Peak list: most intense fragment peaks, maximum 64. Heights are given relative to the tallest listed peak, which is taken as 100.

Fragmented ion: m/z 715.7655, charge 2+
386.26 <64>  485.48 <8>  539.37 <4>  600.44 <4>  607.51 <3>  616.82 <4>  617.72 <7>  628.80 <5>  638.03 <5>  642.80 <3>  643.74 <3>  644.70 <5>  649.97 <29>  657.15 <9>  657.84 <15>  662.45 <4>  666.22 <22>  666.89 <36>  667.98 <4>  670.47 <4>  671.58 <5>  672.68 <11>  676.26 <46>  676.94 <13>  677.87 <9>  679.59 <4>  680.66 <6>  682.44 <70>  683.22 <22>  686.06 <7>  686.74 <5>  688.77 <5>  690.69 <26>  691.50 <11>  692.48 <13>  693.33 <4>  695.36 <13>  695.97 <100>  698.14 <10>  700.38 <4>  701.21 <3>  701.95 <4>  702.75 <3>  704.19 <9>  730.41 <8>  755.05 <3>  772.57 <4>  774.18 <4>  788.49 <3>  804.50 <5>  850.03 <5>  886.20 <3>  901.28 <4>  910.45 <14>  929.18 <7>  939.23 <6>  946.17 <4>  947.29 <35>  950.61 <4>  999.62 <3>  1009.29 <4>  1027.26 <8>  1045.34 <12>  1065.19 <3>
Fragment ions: 386.26 [y4], 676.26 [b7-H3PO4], 666.89 [parent-H3PO4++], 947.29 [b10-H3PO4], 1045.34 [b10], 672.68 [y13++], 657.15 [y7], 1027.26 [b10-H2O], 485.48 [y5], 774.18 [b7], 946.17 [b9]
Likeliest peptide: SSGEMS[Phospho]DGDVPGGR
Reliability: 95%
Mods: phosphorylation on S6
Molecular formula: C51H84N17O27PS
Theoretical neutral mass: 1429.5181 Da
Error: -1.1 ppm
Share of listed intensity explained: 30%
Backbone bonds with an ion: 4 of 13
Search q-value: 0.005
Measured neutral mass: 1429.516 Da
Order not fixed by the main ion series: S2-D7, G8-D9, P11-R14

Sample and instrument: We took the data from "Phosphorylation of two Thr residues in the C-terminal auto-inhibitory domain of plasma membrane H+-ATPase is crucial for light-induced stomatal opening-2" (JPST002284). This one is from Arabidopsis thaliana. The proteins had been digested by trypsin. Run on LTQ Orbitrap. Fragment m/z values are accurate only to about 0.5.